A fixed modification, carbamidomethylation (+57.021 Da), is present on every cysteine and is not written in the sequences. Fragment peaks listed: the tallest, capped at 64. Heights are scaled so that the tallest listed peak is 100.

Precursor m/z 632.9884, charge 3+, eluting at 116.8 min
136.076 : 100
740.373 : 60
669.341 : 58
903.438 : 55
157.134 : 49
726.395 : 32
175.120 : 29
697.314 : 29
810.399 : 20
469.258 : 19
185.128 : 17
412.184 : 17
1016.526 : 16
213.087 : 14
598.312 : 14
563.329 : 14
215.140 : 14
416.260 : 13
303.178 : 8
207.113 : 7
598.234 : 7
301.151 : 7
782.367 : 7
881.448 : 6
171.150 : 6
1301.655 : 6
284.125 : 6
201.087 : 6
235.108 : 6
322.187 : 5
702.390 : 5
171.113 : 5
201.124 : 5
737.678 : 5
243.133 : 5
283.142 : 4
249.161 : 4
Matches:
1) ALPDAQGEVLYAAEFFR (0.99)
PTMs: none | Error: +0.8 ppm | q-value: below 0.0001 | From protein: Succinate semialdehyde dehydrogenase (Pden_0243, A1AYL3) | Protein's organism: Paracoccus denitrificans
Assigned peaks:
136.076 : 100 = immonium Y
740.373 : 60 = y6
669.341 : 58 = y5
903.438 : 55 = y7
157.134 : 49 = a2
726.395 : 32 = none
175.120 : 29 = y1
697.314 : 29 = none
810.399 : 20 = none
469.258 : 19 = y3
185.128 : 17 = b2
412.184 : 17 = int. PDAQ
1016.526 : 16 = y8
213.087 : 14 = int. PD
598.312 : 14 = none
563.329 : 14 = none
215.140 : 14 = none
416.260 : 13 = none
303.178 : 8 = none
207.113 : 7 = int. YA-CO
598.234 : 7 = none
301.151 : 7 = none
782.367 : 7 = b8
881.448 : 6 = b9
171.150 : 6 = none
1301.655 : 6 = y11
284.125 : 6 = int. PDA
201.087 : 6 = int. AE
235.108 : 6 = int. YA
322.187 : 5 = y2
702.390 : 5 = none
171.113 : 5 = none
201.124 : 5 = none
737.678 : 5 = none
243.133 : 5 = none
283.142 : 4 = none
249.161 : 4 = none

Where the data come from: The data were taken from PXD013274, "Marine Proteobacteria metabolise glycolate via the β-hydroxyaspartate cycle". organism=Paracoccus denitrificans PD1222. Experimental condition: strain: PD1222; material: cells; time: mid-exponential phase; extract: SDS lysate, tryptic peptides (SP3). The enzyme used for digestion was trypsin. Which instrument? Q Exactive.